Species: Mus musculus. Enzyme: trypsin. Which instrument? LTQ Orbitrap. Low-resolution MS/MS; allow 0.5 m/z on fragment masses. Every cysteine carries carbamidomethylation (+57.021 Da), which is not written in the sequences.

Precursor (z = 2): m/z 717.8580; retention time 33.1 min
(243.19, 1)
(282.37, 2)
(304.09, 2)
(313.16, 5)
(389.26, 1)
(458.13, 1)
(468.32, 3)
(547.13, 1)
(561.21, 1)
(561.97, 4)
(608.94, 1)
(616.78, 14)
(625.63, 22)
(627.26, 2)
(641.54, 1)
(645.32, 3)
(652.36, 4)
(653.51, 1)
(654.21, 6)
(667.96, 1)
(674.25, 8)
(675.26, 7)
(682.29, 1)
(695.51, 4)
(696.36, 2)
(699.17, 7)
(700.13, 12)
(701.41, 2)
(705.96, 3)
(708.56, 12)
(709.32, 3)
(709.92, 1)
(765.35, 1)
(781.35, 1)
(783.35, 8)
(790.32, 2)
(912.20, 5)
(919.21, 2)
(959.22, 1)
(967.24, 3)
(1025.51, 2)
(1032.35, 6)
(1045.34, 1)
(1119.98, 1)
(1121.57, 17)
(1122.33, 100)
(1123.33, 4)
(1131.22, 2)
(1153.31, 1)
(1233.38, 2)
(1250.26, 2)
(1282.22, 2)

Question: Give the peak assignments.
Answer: 468.32 (y4), 654.21 (y6), 783.35 (y7), 912.20 (y8), 1122.33 (y10), 561.97 (y10(2+)), 625.63 (y11(2+)), 313.16 (b3), 652.36 (b6), 967.24 (b9), 1233.38 (y11-17), 616.78 (y11-18(2+)), 708.56 (precursor-18(2+)), 653.51 (b6 13C), 1123.33 (y10 13C)

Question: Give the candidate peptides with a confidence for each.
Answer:
#1 ALQPLEEGEGEEK[Label:13C(6)]: high

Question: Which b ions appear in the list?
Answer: b3, b6 and b9.

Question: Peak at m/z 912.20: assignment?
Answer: m/z 912.20 corresponds to y8, i.e. the last 8 residues (EEGEGEEK), charge 1+.

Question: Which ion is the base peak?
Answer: m/z 1122.33 is y10: the last 10 residues (PLEEGEGEEK), charge 1+.